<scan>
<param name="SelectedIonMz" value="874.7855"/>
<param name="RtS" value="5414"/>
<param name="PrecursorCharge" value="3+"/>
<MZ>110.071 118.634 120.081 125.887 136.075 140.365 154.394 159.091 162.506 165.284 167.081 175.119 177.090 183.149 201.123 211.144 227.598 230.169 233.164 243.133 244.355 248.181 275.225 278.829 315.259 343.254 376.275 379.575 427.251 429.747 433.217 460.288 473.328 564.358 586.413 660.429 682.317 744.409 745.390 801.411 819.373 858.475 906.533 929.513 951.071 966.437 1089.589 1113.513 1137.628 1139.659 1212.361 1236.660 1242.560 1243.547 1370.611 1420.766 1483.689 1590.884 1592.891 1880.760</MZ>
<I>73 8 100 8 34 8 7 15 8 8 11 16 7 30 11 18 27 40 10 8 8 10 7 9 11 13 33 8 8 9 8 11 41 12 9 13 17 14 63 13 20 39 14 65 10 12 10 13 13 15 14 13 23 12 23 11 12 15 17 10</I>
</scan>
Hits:
1. [+229.1629]-DLGTQ[+0.9840]LAPIIQEFFHSEQYR | good
2. [+229.1629]-LDGTQ[+0.9840]LAPIIQEFFHSEQYR | speculative
The order of two neighbouring residues is in doubt.
PTMs: a TMT 6/10/11-plex tag on the N-terminus and deamidation on Q5 | Theoretical neutral mass: 2621.3329 Da | Precursor mass error: +0.7 ppm | Bond coverage: 11 of 19 | Organism: Mus musculus | Measured neutral mass: 2621.335 Da
Marked peaks (best match):
m/z 120.08: imm(F)
m/z 110.07: imm(H)
m/z 929.51: b7
m/z 745.39: b5
m/z 230.17: tag ion
m/z 858.48: b6
m/z 136.08: imm(Y)
m/z 183.15: int PI-28
m/z 1370.61: y10
m/z 1242.56: y9
m/z 819.37: y6
m/z 211.14: int PI
m/z 682.32: y5
m/z 175.12: y1
m/z 1139.66: b9
m/z 1113.51: y8
m/z 966.44: y7
m/z 1483.69: y11
m/z 243.13: int Q[+0.9840]L

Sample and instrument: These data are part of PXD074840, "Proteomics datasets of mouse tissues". The sample was prepared from Mus musculus. Protease: trypsin. Recorded with HCD fragmentation (instrument: Orbitrap Exploris 240).